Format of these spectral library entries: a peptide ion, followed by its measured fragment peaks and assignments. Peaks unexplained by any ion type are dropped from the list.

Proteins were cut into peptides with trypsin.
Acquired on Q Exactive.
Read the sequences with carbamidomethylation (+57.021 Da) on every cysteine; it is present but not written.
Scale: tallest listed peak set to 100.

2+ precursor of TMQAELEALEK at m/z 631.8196
101.072 58 immonium Q
102.056 8 immonium E
104.054 11 immonium M
129.103 16 y(1)-H2O
130.087 9 y(1)-NH3
147.114 14 y(1)
200.104 10 int(QA)
205.102 100 a(2)
233.096 29 b(2)
260.108 8 int(MQ)
276.157 12 y(2)
314.173 8 int(AEL)
361.156 12 b(3)
389.242 12 y(3)
460.280 28 y(4)
506.773 42 y(9)-H2O++
589.320 25 y(5)
702.411 19 y(6)
831.450 33 y(7)
902.486 68 y(8)
1013.521 28 y(9)-NH3
1030.547 39 y(9)
Probability correct: 0.99

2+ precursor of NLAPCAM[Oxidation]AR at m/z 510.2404
86.097 26 immonium L/I
175.119 7 y(1)
200.140 91 a(2)
211.109 13 b(2)-NH3
228.135 100 b(2)
281.162 9 b(3)-H2O
282.146 15 b(3)-NH3
299.173 48 b(3)
329.161 10 y(6)-CH4SO++
361.161 56 y(6)++
396.680 9 y(7)++
624.261 9 y(5)
657.316 74 y(6)-CH4SO
721.315 81 y(6)
728.353 24 y(7)-CH4SO
792.352 28 y(7)
Probability correct: 0.98

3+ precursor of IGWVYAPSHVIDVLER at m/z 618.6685
136.076 23 immonium Y
143.118 15 a(2)
159.092 99 immonium W
171.113 19 b(2)
175.119 55 y(1)
244.110 29 int(GW)
343.176 15 int(GWV)
357.192 28 b(3)
490.781 27 y(8)++
516.317 22 y(4)
582.824 100 y(10)++
631.339 15 y(5)
699.874 49 y(12)++
744.429 42 y(6)
749.407 30 y(13)++
843.502 34 y(7)
1164.641 52 y(10)
Probability correct: 0.99

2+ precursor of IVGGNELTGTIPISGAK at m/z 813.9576
185.166 48 a(2)
213.161 23 b(2)
229.094 12 int(GGN)
339.168 21 int(NEL-H2O)
357.180 12 int(NEL)
358.137 13 int(GGNE)
362.206 19 y(4)
424.223 11 b(5)-NH3
553.267 13 b(6)-NH3
570.293 13 b(6)
572.343 100 y(6)
685.433 10 y(7)
786.476 11 y(8)
843.497 54 y(9)
944.546 94 y(10)
1057.632 40 y(11)
1186.673 11 y(12)
1414.764 40 y(15)
Probability correct: 0.99